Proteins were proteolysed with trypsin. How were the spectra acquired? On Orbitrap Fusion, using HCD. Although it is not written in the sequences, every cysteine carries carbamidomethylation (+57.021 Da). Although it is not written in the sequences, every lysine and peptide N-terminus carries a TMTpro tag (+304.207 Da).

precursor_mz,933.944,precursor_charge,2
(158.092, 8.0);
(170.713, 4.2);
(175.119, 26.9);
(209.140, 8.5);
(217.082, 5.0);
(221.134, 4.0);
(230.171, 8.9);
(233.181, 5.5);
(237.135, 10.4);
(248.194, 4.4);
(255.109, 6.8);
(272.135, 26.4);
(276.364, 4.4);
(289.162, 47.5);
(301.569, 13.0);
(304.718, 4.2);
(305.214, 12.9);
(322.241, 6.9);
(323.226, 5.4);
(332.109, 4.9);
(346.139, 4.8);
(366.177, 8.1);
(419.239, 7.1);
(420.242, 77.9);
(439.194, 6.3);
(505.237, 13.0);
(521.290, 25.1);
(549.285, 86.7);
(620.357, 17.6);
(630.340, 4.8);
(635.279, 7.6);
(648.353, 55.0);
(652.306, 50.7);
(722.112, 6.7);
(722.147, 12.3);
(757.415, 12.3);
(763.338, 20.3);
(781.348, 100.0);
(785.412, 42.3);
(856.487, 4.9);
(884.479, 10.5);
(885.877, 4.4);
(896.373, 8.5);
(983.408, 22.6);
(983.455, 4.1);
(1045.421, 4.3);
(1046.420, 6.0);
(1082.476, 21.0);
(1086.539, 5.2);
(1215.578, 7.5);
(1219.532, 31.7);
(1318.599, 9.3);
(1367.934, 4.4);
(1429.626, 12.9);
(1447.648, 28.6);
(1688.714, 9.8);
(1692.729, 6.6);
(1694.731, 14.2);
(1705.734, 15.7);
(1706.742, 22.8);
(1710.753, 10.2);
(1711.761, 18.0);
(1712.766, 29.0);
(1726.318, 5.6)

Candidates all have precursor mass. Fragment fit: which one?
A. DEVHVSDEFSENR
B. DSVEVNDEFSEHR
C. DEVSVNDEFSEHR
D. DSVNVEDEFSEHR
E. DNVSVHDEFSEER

Best fit: A

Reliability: very strong
Matched peaks: y1-NH3 = 158.092, y1 = 175.119, int VH-CO = 209.140, int SE = 217.082, int VH = 237.135, y2-NH3 = 272.135, y2 = 289.162, whole tag = 305.214, int SDE = 332.109, int EVH = 366.177, b1 = 420.242, int HVSD = 439.194, y4 = 505.237, a2 = 521.290, b2 = 549.285, a3 = 620.357, b3-H2O = 630.340, y5-NH3 = 635.279, b3 = 648.353, y5 = 652.306, a4 = 757.415, y6-H2O = 763.338, y6 = 781.348, b4 = 785.412, a5 = 856.487, b5 = 884.479, y7 = 896.373, y8 = 983.408, y9 = 1082.476, b7 = 1086.539, b8 = 1215.578, y10 = 1219.532, y11 = 1318.599, y12-H2O = 1429.626, y12 = 1447.648